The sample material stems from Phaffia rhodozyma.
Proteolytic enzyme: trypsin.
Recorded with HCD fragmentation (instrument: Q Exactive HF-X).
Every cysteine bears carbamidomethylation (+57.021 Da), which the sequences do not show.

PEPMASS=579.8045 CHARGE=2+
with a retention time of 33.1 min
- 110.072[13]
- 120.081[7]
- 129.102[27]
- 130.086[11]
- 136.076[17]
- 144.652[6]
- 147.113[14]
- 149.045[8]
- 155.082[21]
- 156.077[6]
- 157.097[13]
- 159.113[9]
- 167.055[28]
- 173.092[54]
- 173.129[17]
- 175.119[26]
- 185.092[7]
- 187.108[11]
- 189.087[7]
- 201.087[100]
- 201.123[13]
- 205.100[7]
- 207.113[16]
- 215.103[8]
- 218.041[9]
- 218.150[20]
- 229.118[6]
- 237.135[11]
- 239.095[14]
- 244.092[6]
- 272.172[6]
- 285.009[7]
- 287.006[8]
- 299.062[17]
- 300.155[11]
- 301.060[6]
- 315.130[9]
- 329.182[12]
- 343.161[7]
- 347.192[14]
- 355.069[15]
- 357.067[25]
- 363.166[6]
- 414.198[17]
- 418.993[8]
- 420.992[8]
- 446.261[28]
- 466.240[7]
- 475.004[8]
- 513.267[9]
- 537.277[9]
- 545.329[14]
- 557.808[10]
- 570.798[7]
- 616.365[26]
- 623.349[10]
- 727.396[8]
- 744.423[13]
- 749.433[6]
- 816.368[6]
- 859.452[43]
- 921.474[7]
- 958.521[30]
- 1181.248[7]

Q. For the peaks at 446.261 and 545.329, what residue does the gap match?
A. For a gap of 99.068, the match is valine (V), with residue mass 99.068.

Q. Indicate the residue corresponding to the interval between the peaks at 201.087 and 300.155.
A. Gap of 99.068 observed, consistent with residue mass 99.068 for valine (V).

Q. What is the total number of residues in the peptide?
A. 11 residues in total.

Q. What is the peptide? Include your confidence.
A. AEVDQAVVEAK
Certainty: 0.99

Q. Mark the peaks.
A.
y1-H2O	129.102
y1-NH3	130.086
y1	147.113
a2	173.092
int. VD-CO	187.108
b2	201.087
y2-NH3	201.123
int. VD	215.103
y2	218.150
int. EV	229.118
int. DQ	244.092
b3	300.155
int. DQA	315.130
y3-H2O	329.182
int. VDQ	343.161
y3	347.192
int. VDQA	414.198
y4	446.261
y5	545.329
prec-H2O²⁺	570.798
y6	616.365
y7-NH3	727.396
y7	744.423
y8	859.452
y9	958.521

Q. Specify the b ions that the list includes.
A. b2 and b3.

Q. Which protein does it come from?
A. Pyruvate dehydrogenase E1 component subunit alpha (A0A0F7SLV6), residues 358 to 368.

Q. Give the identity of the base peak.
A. m/z 201.087 is due to b2, that is, the first 2 residues (AE), charge 1+.

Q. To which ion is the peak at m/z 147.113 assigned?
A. m/z 147.113 = y1; the last residue (K), charge 1+.